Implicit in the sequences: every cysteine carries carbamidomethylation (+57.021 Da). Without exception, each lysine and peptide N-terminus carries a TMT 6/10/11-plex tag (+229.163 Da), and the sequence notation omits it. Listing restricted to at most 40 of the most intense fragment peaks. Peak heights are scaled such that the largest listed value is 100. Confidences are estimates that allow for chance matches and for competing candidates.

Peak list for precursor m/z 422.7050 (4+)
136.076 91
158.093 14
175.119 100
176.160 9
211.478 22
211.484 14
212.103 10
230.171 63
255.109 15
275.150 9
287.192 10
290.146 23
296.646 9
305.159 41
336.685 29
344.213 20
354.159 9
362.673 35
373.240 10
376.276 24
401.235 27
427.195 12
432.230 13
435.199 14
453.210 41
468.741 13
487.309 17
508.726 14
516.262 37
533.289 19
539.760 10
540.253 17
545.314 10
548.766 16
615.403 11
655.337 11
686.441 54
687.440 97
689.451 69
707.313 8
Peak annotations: 175.119 is y1 +R; 290.146 is y2 +D; 453.210 is y3 +Y; 305.159 is y4++ +R; 362.673 is y5++ +D; 427.195 is y6++ +E; 508.726 is y7++ +Y; 287.192 is b1 +G; 344.213 is b2 +G; 401.235 is b3 +G; 516.262 is b4 +D; 336.685 is b5++ +R; 540.253 is b8++ +YED; 158.093 is y1-NH3; 435.199 is y3-H2O; 296.646 is y4-NH3++; 707.313 is y5-NH3; 354.159 is y5-NH3++; 655.337 is b5-NH3; 373.240 is a3; 136.076 is Imm-Y; 230.171 is whole tag
Leading candidate: GGGDRYEDRYDR [almost certain, 99%]
Mods: only the fixed ones
Molecular formula: C67[13C]4H107N22[15N]O25
Theoretical neutral mass: 1686.7913 Da
Precursor error: -0.2 ppm
Explained intensity: 60%
Cleavages seen: 11 of 11
Taxon: Mus musculus
Order taken from the database: none

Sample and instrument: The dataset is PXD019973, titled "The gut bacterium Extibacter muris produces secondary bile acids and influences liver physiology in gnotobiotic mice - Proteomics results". Sampled organism(s): Mus musculus. Experimental condition: material: liver. Proteolysis: trypsin. Spectra from Q Exactive HF.